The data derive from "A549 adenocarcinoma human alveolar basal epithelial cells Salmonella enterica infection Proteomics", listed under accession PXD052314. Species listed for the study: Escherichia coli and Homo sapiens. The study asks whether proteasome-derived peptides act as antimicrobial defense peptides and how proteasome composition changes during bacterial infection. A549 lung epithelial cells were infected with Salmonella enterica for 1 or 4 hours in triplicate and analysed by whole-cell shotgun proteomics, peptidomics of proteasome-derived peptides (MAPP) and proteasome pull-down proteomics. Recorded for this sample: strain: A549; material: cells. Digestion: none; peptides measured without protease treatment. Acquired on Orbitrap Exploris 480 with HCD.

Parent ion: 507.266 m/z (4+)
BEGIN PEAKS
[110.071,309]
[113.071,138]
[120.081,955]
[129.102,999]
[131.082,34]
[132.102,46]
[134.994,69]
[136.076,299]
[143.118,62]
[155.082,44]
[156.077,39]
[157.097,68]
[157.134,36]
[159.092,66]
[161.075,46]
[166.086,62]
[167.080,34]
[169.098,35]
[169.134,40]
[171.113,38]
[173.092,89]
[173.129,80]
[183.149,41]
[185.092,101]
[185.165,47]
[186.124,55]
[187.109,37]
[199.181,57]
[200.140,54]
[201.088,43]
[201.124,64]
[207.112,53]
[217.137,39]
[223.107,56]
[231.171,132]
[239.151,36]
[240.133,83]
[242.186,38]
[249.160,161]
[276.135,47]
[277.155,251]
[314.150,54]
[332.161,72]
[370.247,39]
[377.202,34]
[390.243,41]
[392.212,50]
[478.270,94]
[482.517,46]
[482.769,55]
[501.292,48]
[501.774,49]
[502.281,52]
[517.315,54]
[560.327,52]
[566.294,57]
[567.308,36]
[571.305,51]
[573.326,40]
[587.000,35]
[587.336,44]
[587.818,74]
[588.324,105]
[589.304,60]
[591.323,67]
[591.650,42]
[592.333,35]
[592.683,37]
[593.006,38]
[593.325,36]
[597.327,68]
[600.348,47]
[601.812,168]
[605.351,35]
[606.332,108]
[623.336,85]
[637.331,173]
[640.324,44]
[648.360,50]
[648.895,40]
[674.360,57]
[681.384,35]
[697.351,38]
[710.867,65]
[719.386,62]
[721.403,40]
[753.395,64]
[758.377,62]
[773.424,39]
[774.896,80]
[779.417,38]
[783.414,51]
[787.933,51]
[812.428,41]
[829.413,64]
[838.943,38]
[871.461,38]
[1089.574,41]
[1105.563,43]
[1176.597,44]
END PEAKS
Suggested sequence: PSFLGKRTDEAAFQKLMS
Confidence: 99%
Mods: none
Calculated monoisotopic mass: 2025.0353 Da
Share of listed intensity explained: 31%
Backbone bonds with an ion: 10 of 17
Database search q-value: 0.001
Source protein: Protein S100-A4 (S100A4, P26447)
Protein positions: 43-60
Labelled peaks: [(478.270, "y4+"), (606.332, "y5+"), (753.395, "y6+"), (377.202, "y6++"), (185.092, "b2+"), (332.161, "b3+"), (501.774, "b9++"), (566.294, "b10++"), (601.812, "b11++"), (637.331, "b12++"), (710.867, "b13++"), (774.896, "b14++"), (838.943, "b15++"), (597.327, "b16+++"), (588.324, "y5-H2O+"), (589.304, "y5-NH3+"), (167.080, "b2-H2O+"), (314.150, "b3-H2O+"), (157.097, "a2+"), (370.247, "int. QKL"), (517.315, "int. FQKL"), (120.081, "imm F")]